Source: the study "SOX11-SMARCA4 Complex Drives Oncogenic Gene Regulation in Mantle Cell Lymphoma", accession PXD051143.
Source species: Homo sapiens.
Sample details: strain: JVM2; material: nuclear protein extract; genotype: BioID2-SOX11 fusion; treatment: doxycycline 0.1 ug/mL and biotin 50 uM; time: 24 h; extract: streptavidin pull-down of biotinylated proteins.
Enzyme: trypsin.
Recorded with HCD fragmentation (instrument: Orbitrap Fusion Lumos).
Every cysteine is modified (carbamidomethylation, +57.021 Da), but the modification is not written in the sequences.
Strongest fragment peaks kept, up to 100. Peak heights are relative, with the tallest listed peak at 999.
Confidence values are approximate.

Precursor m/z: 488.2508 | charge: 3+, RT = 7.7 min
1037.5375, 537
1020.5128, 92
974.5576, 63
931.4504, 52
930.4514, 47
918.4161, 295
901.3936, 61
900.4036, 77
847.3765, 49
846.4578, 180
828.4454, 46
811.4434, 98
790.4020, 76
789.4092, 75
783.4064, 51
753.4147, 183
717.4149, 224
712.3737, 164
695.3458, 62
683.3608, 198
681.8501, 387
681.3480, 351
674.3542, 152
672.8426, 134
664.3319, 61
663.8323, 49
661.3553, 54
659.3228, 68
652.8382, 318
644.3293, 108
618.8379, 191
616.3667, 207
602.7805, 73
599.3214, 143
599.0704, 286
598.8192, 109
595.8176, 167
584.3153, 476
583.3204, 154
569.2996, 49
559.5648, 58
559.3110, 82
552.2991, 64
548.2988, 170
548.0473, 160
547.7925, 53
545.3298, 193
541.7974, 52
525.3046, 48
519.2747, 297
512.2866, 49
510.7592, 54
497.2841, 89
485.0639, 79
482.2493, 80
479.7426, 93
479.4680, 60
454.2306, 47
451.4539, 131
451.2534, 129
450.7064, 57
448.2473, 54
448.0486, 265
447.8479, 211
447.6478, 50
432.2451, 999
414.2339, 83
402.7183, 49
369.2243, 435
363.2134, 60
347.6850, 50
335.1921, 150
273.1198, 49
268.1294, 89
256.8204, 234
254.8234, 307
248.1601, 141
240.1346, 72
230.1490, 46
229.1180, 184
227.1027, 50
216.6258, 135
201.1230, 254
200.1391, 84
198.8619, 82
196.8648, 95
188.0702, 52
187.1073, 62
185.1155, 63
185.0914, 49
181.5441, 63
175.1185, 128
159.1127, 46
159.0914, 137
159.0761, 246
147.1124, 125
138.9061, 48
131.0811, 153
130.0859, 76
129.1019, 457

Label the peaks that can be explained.
147.1124  y1
248.1601  y2
335.1921  y3
432.2451  y4
216.6258  y4++
545.3298  y5
616.3667  y6
717.4149  y7
846.4578  y8
974.5576  y9
552.2991  y10++
595.8176  y11++
652.8382  y12++
681.3480  y13++
159.0761  b2
273.1198  b3
847.3765  b8
918.4161  b9
129.1019  y1-H2O
130.0859  y1-NH3
230.1490  y2-H2O
414.2339  y4-H2O
828.4454  y8-H2O
644.3293  y12-NH3++
672.8426  y13-NH3++
900.4036  b9-H2O
901.3936  b9-NH3
450.7064  b9-H2O++
131.0811  a2
482.2493  parent-H2O+++
681.8501  y13++ 13C

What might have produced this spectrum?
TGNSEKETALPSTK - 99%
Another precursor seems to contribute: VEAKPEVQSQPPR [z=3] - y1 175.1185, b2 229.1180, y3 369.2243, y4 497.2841, b5 525.3046, y5 584.3153, y6 712.3737, b7 753.4147, y7 811.4434, y9 1037.5375